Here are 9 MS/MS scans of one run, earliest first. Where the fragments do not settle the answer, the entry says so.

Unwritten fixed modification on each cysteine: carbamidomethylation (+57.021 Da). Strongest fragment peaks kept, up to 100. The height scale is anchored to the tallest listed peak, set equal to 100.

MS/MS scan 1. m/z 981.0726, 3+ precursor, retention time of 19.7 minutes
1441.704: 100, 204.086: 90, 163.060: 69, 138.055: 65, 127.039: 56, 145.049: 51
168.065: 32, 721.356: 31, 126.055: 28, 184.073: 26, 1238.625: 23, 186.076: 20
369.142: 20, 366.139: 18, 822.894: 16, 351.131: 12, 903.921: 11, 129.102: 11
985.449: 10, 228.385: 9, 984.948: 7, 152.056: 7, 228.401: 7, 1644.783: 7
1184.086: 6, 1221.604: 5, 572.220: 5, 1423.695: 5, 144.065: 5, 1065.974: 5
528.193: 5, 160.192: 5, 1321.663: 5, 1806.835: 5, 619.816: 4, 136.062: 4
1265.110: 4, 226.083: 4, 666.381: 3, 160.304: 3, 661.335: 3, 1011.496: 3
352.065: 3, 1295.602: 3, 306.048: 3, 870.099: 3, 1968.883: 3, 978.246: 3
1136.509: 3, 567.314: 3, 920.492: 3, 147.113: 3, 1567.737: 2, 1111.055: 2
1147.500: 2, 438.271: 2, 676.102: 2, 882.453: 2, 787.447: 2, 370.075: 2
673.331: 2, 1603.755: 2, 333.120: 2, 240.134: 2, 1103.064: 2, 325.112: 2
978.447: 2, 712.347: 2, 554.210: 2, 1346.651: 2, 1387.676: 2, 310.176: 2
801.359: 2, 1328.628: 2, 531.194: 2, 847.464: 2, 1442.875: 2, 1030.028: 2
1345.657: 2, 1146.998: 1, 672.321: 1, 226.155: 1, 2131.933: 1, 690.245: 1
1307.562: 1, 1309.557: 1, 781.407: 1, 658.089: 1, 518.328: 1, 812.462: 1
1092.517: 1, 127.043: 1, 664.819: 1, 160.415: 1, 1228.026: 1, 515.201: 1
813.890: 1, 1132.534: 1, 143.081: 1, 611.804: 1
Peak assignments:
y(1)-H2O: 129.102
ox HexNAc fragment: 138.055
ox HexNAc fragment: 144.065
y(1): 147.113
ox HexNAc-2H2O: 168.065
ox HexNAc-H2O: 186.076
ox HexNAc: 204.086
y(2): 310.176
ox HexHexNAc: 366.139
y(3): 438.271
ox Hex2HexNAc: 528.193
y(4): 567.314
Y0(2+): 619.816
y(5): 666.381
b(6): 672.321
Y1(2+): 721.356
y(6): 781.407
b(7): 801.359
Y2(2+): 822.894
y(7): 882.453
Y3(2+): 903.921
Y4(2+): 984.948
Y4(2+) M+1: 985.449
y(8): 1011.496
Y5(2+): 1065.974
b(9): 1092.517
Y0: 1238.625
Y1: 1441.704
Y2: 1644.783
Y3: 1806.835
Y4: 1968.883
Potential peptides: {"IN[Glycan:HexNAc2Hex8]ETDVEKYK": "fairly confident"}
Elemental formula: C118H193N15O70
Precursor error: -1.5 ppm
Explained intensity: 54%
Cleavages seen: 8 of 9
Order taken from the database: I1-N2

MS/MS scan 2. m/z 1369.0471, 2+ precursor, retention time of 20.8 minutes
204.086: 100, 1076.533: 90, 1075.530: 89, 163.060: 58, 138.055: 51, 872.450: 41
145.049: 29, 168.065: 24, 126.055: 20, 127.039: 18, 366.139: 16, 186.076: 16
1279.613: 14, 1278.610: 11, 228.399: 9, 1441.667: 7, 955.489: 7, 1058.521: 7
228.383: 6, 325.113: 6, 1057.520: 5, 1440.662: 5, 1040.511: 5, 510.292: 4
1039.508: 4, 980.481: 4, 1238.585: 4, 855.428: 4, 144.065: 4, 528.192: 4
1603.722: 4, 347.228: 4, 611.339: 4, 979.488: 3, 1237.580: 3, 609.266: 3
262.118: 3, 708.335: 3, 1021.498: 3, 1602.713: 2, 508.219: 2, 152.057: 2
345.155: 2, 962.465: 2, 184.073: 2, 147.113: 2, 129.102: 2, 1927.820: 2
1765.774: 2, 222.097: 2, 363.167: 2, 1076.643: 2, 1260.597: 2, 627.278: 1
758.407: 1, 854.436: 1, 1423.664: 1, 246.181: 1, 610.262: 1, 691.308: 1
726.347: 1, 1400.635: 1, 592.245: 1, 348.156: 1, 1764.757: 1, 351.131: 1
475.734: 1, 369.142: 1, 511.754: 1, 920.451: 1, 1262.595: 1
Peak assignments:
y(1)-H2O: 129.102
ox HexNAc fragment: 138.055
ox HexNAc fragment: 144.065
y(1): 147.113
ox HexNAc-2H2O: 168.065
ox HexNAc-H2O: 186.076
ox HexNAc: 204.086
y(2): 246.181
b(2): 262.118
b(3)-H2O: 345.155
y(3): 347.228
b(3): 363.167
ox HexHexNAc: 366.139
b(4)-H2O: 508.219
y(4): 510.292
ox Hex2HexNAc: 528.192
b(5)-H2O: 609.266
y(5): 611.339
b(5): 627.278
b(6)-H2O: 708.335
b(6): 726.347
y(6): 758.407
Y0: 872.450
Y1: 1075.530
Y1 M+1: 1076.533
Y2: 1278.610
Y2 M+1: 1279.613
Y3: 1440.662
Y3 M+1: 1441.667
Y4: 1602.713
Y4 M+1: 1603.722
Y5: 1764.757
Y5 M+1: 1765.774
Potential peptides: {"N[Glycan:HexNAc2Hex9]FTYTVK": "fairly confident"}
Elemental formula: C111H177N11O67
Precursor error: +0.6 ppm
Explained intensity: 70%
Cleavages seen: 6 of 6
Order taken from the database: none

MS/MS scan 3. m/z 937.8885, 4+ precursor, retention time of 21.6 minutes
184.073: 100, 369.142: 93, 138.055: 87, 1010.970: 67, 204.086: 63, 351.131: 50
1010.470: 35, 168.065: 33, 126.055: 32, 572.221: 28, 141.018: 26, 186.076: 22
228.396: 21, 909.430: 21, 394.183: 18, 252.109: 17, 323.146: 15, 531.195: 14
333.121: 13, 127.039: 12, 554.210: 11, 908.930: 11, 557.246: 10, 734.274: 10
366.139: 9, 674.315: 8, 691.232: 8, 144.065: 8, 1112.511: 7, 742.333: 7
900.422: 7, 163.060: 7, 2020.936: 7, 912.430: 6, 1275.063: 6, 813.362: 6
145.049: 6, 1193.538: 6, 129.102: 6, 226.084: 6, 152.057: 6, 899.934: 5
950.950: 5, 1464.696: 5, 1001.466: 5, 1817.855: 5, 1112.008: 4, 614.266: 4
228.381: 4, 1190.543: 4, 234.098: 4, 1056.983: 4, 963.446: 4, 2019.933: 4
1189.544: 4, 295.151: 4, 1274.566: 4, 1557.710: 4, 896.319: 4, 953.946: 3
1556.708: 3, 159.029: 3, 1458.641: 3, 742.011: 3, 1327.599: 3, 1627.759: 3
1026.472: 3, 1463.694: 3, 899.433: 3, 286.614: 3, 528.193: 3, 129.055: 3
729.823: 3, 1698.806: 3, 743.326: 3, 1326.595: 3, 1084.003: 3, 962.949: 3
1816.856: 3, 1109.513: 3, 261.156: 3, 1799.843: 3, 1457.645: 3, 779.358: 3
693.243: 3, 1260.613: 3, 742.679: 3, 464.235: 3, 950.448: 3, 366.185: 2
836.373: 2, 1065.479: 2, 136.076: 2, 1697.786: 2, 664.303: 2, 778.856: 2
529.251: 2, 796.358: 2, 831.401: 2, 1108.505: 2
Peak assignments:
y(1)-H2O: 129.102
Imm-Y: 136.076
ox HexNAc fragment: 138.055
ox HexNAc fragment: 144.065
ox HexNAc-2H2O: 168.065
ox HexNAc-H2O: 186.076
ox HexNAc: 204.086
b(3)-H2O: 234.098
b(3): 252.109
y(2): 261.156
a(4): 295.151
b(4): 323.146
ox HexHexNAc: 366.139
a(5): 366.185
b(5): 394.183
ox Hex2HexNAc: 528.193
a(6): 529.251
b(6): 557.246
b(7): 614.266
b(8): 742.333
b(15)(2+): 778.856
b(15)(2+) M+1: 779.358
b(9): 813.362
Y0(2+): 908.930
Y0(2+) M+1: 909.430
b(10): 912.430
Y1(2+): 1010.470
Y1(2+) M+1: 1010.970
b(11): 1026.472
Y2(2+): 1112.008
Y2(2+) M+1: 1112.511
b(12): 1189.544
b(12) M+1: 1190.543
y(11): 1260.613
b(13): 1326.595
b(13) M+1: 1327.599
b(14): 1457.645
b(14) M+1: 1458.641
b(15): 1556.708
b(15) M+1: 1557.710
Y0: 1816.856
Y0 M+1: 1817.855
Y1: 2019.933
Y1 M+1: 2020.936
Potential peptides: {"GGHAAYGQAVNYHMVNK, glycosylated (about 1931 Da of glycan, composition uncertain), taking the precursor as the M+1 isotope peak": "fairly confident"}

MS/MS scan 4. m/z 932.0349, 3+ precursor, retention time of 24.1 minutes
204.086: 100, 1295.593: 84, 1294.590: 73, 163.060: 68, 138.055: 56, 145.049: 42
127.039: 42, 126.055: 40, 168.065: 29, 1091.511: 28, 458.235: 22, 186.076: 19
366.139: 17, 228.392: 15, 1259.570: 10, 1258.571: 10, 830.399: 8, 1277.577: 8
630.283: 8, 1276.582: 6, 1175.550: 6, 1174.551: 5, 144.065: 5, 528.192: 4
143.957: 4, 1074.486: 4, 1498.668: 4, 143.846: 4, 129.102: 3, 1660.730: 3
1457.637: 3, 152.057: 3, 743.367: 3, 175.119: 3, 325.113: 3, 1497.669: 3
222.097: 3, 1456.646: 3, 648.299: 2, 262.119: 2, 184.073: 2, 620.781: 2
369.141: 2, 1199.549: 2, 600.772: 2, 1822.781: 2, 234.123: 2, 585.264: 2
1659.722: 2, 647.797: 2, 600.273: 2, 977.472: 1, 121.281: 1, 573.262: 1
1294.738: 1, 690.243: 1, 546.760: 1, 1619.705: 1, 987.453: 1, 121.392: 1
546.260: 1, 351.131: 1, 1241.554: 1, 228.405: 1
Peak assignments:
ox HexNAc fragment: 138.055
ox HexNAc fragment: 144.065
ox HexNAc-2H2O: 168.065
y(1): 175.119
ox HexNAc-H2O: 186.076
ox HexNAc: 204.086
a(2): 234.123
b(2): 262.119
ox HexHexNAc: 366.139
y(4): 458.235
ox Hex2HexNAc: 528.192
Y0(2+): 546.260
Y0(2+) M+1: 546.760
y(5): 573.262
y(6): 630.283
Y1(2+): 647.797
Y1(2+) M+1: 648.299
y(7): 743.367
y(8): 830.399
y(9): 977.472
Y0: 1091.511
Y1: 1294.590
Y1 M+1: 1295.593
Y2: 1497.669
Y2 M+1: 1498.668
Y3: 1659.722
Y3 M+1: 1660.730
Potential peptides: {"N[Glycan:HexNAc2Hex8]FSIGDGPER": "fairly confident"}
Elemental formula: C110H176N16O67
Precursor error: -1.0 ppm
Explained intensity: 61%
Cleavages seen: 7 of 9
Order taken from the database: G7-E9

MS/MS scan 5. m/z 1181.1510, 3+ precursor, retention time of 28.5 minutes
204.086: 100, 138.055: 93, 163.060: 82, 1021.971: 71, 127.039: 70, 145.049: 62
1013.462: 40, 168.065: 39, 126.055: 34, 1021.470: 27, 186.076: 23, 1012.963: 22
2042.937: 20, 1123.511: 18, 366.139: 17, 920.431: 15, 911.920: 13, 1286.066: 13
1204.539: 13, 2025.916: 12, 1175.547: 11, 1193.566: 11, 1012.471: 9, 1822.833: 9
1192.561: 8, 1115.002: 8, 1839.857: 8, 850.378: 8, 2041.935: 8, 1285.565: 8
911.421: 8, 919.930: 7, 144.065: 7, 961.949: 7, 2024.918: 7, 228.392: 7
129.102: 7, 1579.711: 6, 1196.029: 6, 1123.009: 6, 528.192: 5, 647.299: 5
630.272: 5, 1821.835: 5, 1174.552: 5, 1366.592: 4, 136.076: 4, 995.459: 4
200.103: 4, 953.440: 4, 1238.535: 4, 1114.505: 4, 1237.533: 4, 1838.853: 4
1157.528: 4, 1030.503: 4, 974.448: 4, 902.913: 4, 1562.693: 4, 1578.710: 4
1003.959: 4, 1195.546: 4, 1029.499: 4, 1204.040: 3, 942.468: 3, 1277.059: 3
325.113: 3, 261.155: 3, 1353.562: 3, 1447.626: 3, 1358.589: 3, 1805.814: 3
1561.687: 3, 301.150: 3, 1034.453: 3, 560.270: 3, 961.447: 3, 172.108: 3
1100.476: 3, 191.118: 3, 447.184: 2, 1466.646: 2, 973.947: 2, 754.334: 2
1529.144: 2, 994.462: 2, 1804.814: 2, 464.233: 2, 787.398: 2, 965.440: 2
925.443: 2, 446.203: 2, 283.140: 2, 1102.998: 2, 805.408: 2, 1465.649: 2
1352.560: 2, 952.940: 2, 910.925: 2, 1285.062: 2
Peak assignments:
y(1)-H2O: 129.102
Imm-Y: 136.076
ox HexNAc fragment: 138.055
ox HexNAc fragment: 144.065
ox HexNAc-2H2O: 168.065
a(2): 172.108
ox HexNAc-H2O: 186.076
b(2): 200.103
ox HexNAc: 204.086
y(2): 261.155
b(3)-H2O: 283.140
b(3): 301.150
ox HexHexNAc: 366.139
b(4)-H2O: 446.203
b(4)-NH3: 447.184
ox Hex2HexNAc: 528.192
b(5)-NH3: 560.270
y(6)-NH3: 630.272
y(6): 647.299
b(7)-H2O: 787.398
b(7): 805.408
Y0(2+): 919.930
Y0(2+) M+1: 920.431
b(8)-NH3: 925.443
b(8): 942.468
b(9)-NH3: 1012.471
Y1(2+): 1021.470
b(9): 1029.499
b(9) M+1: 1030.503
y(9): 1034.453
Y2(2+): 1123.009
b(10)-H2O: 1174.552
b(10): 1192.561
b(10) M+1: 1193.566
Y3(2+): 1204.040
Y4(2+): 1285.062
b(14)-NH3: 1561.687
b(14)-NH3 M+1: 1562.693
b(14): 1578.710
b(14) M+1: 1579.711
Y0: 1838.853
Y0 M+1: 1839.857
Y1: 2041.935
Potential peptides: {"QATYLLDHSYPSSDN[Glycan:HexNAc2Hex8]K": "fairly confident"}
Elemental formula: C144H225N23O79
Precursor error: +0.4 ppm
Explained intensity: 42%
Cleavages seen: 7 of 15
Source protein: UDP-glucose:glycoprotein glucosyltransferase (LOC118262403, A0A9R0CUB4)
Order taken from the database: Q1-A2, Y4-D7, P11-D14, N15-K16

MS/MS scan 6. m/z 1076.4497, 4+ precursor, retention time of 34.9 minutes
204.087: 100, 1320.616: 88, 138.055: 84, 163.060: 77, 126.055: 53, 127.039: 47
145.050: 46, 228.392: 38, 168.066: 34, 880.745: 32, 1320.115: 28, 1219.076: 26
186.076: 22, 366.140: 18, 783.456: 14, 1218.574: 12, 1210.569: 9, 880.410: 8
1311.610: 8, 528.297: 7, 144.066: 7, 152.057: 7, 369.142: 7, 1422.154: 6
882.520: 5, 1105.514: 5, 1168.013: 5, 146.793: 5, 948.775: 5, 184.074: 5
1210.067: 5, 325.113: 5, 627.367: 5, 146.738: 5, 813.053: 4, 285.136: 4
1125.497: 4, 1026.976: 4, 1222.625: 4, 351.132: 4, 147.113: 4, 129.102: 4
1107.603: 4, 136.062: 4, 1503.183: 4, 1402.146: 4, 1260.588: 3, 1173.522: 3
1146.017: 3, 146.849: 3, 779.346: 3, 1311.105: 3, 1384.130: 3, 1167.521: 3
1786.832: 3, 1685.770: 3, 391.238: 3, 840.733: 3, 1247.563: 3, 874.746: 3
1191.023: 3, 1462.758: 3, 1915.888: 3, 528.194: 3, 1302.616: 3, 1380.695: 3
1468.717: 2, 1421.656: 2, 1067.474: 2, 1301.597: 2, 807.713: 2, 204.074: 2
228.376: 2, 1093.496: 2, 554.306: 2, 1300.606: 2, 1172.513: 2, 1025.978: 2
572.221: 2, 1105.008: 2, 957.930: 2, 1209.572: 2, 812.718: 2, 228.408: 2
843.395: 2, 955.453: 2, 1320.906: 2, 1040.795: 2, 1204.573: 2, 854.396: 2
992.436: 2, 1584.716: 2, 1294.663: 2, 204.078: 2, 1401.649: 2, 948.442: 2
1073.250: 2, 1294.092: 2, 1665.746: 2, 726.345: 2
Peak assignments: none
Potential peptides: unknown

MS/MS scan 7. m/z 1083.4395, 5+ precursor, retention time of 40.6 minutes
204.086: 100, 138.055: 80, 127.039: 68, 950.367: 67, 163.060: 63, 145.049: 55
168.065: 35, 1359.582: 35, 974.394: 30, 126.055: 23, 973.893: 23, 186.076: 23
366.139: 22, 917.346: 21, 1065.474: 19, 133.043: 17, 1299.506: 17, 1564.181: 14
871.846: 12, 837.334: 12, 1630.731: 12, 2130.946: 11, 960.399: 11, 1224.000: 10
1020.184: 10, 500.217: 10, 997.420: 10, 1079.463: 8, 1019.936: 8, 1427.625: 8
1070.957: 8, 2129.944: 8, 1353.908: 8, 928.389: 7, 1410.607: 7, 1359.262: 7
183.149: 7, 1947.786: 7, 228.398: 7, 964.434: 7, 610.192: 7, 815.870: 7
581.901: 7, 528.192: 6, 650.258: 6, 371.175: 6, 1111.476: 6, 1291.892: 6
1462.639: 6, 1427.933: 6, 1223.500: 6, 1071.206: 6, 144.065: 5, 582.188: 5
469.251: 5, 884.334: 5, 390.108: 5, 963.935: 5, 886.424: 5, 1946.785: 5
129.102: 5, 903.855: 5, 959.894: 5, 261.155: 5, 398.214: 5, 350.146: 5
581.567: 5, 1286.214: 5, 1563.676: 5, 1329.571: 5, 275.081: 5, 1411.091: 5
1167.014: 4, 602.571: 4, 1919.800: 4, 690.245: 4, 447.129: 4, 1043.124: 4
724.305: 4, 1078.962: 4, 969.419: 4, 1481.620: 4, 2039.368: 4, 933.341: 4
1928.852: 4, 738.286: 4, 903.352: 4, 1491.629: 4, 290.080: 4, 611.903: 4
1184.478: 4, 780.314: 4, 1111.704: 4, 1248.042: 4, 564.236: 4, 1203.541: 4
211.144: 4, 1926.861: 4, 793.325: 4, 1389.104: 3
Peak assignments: none
Potential peptides: none found

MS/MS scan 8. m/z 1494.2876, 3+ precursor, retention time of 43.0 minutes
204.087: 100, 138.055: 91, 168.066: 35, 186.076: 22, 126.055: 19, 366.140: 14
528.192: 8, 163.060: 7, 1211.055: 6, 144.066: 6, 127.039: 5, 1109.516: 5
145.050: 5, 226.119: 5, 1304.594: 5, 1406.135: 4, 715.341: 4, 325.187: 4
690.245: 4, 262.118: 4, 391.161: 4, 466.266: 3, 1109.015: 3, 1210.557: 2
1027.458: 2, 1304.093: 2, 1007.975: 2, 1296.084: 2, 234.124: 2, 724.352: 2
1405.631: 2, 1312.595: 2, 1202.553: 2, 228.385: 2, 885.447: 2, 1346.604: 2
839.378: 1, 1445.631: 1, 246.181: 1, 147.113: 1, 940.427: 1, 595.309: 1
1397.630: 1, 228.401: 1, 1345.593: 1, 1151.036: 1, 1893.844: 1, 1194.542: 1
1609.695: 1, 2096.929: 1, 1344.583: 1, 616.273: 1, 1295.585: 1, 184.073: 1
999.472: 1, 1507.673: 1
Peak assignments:
ox HexNAc fragment: 138.055
ox HexNAc fragment: 144.066
y(1): 147.113
ox HexNAc-2H2O: 168.066
ox HexNAc-H2O: 186.076
ox HexNAc: 204.087
PQ internal: 226.119
a(2): 234.124
y(2): 246.181
b(2): 262.118
PQV internal: 325.187
ox HexHexNAc: 366.140
b(3): 391.161
y(4): 466.266
ox Hex2HexNAc: 528.192
y(5): 595.309
b(5): 616.273
b(6): 715.341
y(6): 724.352
y(7): 839.378
b(8): 885.447
y(8): 940.427
y(9): 1027.458
Y0(2+): 1202.553
Y1(2+): 1304.093
Y1(2+) M+1: 1304.594
Potential peptides: {"NFEPQVGLNYTNSTDEEGYVK plus an N-glycan near 2077 Da; its composition is open": "fairly confident"}

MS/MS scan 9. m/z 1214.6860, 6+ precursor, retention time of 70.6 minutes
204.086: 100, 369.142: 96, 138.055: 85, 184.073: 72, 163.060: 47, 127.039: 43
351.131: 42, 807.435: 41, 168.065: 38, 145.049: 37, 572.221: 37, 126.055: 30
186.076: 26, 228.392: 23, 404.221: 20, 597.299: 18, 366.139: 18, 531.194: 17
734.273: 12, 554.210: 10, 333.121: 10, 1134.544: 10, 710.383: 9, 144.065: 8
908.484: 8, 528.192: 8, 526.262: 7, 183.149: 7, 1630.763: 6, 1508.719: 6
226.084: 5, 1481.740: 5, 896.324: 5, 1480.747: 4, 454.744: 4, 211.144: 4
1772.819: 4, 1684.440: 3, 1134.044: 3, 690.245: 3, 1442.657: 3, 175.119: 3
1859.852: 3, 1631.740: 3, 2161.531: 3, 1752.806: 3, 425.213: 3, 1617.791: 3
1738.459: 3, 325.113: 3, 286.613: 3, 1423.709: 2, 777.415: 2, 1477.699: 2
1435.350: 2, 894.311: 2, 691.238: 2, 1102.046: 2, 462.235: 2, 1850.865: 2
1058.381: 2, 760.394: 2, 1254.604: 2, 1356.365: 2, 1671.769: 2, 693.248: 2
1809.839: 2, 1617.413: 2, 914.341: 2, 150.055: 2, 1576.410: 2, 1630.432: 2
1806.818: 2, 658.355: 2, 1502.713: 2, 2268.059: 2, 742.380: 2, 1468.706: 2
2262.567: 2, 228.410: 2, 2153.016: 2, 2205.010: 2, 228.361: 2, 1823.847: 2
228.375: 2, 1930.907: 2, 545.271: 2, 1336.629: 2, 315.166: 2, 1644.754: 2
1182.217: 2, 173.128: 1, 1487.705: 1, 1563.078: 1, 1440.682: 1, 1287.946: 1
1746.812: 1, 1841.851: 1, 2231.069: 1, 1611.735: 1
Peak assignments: none
Potential peptides: no confident match

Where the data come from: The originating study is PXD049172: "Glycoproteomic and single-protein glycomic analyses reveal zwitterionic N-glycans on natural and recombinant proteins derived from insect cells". The study covers Spodoptera frugiperda and Trichoplusia ni. Sample details: strain: Sf9; material: whole cell lysate; medium: IPL-41 medium without additives; time: 4 days; extract: tryptic glycopeptides, IP-HILIC enriched; fraction: IP-HILIC fraction 37. Proteolysis was carried out with trypsin. Instrument used: Orbitrap Exploris 480.